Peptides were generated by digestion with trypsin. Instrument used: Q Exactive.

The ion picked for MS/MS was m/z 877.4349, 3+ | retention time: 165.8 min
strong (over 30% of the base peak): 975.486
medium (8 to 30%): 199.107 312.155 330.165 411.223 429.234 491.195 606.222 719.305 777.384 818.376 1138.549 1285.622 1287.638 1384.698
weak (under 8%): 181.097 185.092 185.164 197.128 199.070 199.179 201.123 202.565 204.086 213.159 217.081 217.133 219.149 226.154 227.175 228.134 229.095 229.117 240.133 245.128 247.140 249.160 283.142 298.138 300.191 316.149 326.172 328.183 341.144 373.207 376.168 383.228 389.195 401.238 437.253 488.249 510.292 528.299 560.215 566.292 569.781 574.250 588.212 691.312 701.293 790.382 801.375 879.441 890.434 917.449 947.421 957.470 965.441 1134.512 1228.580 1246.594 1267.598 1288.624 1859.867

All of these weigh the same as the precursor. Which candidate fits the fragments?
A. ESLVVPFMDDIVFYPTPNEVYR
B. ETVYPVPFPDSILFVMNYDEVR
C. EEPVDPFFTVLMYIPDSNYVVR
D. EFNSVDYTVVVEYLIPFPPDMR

ESLVVPFMDDIVFYPTPNEVYR, option A.

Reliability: confident, 99%
Peak annotations:
975.486: y8
606.222: int(PFMDD)
777.384: y6
1285.622: y10
1138.549: y9
491.195: int(PFMD)
429.234: b4
312.155: b3-H2O
411.223: b4-H2O
330.165: b3
1384.698: y11
719.305: int(PFMDDI)
199.107: int(PT)
389.195: y6++
245.128: int(PF)
201.123: int(SL)
957.470: y8-H2O
401.238: a4
185.164: int(LV-CO)
528.299: b5
1246.594: b11
300.191: int(SLV)
213.159: int(LV)
199.070: b2-H2O
510.292: b5-H2O
217.133: int(PF-CO)
341.144: int(PNE)
488.249: y8++
1228.580: b11-H2O
229.117: int(DI)
376.168: int(PFM)
569.781: y9++
217.081: b2
1267.598: y10-H2O
437.253: y3
566.292: y4
181.097: int(PT-H2O)
197.128: int(VP)